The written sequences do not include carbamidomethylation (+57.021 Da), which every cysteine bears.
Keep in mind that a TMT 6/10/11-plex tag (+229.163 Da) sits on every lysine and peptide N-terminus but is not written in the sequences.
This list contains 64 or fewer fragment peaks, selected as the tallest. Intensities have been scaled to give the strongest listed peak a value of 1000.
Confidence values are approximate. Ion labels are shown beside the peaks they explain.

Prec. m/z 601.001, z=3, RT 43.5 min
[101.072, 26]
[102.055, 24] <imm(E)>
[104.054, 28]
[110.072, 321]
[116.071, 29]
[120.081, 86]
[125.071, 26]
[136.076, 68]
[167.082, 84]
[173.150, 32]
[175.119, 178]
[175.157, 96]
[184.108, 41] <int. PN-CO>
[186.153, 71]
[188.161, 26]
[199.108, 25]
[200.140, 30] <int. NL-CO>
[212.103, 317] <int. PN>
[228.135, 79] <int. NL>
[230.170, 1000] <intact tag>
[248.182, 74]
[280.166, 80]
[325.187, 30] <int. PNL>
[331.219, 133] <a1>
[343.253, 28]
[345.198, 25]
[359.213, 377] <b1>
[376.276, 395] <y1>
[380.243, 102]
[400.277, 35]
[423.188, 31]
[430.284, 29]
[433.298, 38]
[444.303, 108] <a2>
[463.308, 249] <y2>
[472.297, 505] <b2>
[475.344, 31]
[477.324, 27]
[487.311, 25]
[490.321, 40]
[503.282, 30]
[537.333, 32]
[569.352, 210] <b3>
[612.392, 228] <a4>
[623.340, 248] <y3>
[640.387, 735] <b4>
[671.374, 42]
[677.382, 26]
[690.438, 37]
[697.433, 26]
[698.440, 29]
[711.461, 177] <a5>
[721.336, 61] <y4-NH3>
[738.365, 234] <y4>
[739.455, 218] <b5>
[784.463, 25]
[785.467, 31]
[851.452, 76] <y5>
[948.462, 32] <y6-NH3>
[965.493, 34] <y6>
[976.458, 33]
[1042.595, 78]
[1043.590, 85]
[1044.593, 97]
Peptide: ELPAVPNLDCSK
Estimated probability: 99%
Alternative assignments: -
Modifications: only the fixed ones
Explained intensity: 71%
Backbone bonds with an ion: 11 of 11
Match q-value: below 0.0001
Taxon: Danio rerio
Precursor neutral mass: 1799.981 Da

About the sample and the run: Source species: Danio rerio. Sample conditions: material: testis; time: 21 days exposure. Proteins were subjected to digestion with trypsin. Measured on Q Exactive.